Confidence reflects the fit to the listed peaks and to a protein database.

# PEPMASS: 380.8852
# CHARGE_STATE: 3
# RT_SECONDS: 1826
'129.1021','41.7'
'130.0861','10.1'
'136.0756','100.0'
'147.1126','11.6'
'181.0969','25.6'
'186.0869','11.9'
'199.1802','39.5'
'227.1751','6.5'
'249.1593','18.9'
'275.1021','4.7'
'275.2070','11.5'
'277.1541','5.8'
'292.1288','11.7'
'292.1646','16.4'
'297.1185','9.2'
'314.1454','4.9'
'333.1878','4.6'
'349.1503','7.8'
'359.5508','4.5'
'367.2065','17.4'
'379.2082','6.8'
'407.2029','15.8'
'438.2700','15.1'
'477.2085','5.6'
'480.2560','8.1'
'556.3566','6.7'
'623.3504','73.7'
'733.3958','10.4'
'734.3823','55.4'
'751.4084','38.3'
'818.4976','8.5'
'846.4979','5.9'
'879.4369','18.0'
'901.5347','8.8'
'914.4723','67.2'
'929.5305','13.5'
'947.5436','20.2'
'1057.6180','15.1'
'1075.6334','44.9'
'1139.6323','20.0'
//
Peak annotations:
129.1021	y1-H2O
130.0861	y1-NH3
136.0756	immonium Y
147.1126	y1
186.0869	internal-QG
199.1802	a2
227.1751	b2
249.1593	internal-IY-CO
275.2070	y2
277.1541	internal-IY
292.1288	internal-YQ
292.1646	internal-YK
314.1454	internal-QGQ
349.1503	internal-YQG
438.2700	y3
477.2085	internal-YQGQ
623.3504	y5
734.3823	y6-NH3
751.4084	y6
914.4723	y7
Peptide call: IIYQGQYKK 0.99
PTMs: none
Chemical formula: C54H85N13O14
Theoretical neutral mass: 1139.6339 Da
Precursor mass error: -0.1 ppm
Bond coverage: 6 of 8
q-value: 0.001
Organism: Homo sapiens
Residues whose order the peaks leave open: G5-Q6

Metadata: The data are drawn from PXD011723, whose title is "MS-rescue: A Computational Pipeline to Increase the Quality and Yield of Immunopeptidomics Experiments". The biological source of the sample is Homo sapiens. Detergent lysis, W6/32 anti-HLA class I immunoprecipitation, acid elution, reversed-phase prefractionation pooled into two fractions (odd/even), nano-UPLC-MS/MS on Orbitrap Fusion Lumos, unspecific cleavage, label-free. Keep in mind that nobody digested this sample with a protease before measuring it. For these measurements the instrument was Orbitrap Fusion Lumos.